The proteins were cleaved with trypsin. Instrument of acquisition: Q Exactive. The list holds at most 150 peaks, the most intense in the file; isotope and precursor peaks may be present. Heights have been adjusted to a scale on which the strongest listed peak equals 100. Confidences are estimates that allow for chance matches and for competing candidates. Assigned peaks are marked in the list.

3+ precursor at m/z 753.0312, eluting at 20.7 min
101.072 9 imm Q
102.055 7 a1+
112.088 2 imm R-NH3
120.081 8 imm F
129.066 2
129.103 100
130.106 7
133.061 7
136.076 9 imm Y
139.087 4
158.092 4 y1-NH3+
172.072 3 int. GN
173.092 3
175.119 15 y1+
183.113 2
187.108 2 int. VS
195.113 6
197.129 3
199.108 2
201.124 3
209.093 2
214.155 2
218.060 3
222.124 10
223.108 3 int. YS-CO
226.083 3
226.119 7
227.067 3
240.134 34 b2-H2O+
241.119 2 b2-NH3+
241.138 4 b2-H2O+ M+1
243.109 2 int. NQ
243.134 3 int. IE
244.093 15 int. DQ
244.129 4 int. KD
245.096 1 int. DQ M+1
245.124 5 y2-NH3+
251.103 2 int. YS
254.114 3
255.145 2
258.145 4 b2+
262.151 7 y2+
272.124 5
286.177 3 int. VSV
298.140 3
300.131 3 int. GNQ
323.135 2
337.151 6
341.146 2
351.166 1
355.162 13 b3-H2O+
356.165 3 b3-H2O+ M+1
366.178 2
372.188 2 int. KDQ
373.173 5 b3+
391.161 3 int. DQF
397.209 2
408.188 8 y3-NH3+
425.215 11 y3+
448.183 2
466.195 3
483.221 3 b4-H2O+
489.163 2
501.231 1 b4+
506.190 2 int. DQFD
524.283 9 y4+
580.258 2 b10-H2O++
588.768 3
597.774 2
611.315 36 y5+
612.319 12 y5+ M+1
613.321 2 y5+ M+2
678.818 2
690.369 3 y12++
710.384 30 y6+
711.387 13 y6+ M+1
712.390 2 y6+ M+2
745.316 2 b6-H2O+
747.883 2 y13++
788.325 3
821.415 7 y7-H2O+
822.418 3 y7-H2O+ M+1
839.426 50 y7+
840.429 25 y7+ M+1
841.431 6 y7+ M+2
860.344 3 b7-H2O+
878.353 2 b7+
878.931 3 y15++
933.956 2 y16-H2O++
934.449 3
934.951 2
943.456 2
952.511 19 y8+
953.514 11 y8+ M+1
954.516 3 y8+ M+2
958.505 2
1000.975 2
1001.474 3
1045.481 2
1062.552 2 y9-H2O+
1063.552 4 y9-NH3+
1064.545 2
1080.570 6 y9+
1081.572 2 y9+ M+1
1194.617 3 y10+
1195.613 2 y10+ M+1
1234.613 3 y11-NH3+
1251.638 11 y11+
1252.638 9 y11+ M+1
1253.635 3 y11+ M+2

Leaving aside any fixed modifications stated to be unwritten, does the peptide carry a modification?
Nope.

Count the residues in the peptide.
A total of 19 residues.

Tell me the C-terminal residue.
Arginine [R].

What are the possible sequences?
* EKDQFDDKGNQIEVSVYSR | very high

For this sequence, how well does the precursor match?
The theoretical value, m/z 753.0292, yields a relative error of +2.6 ppm.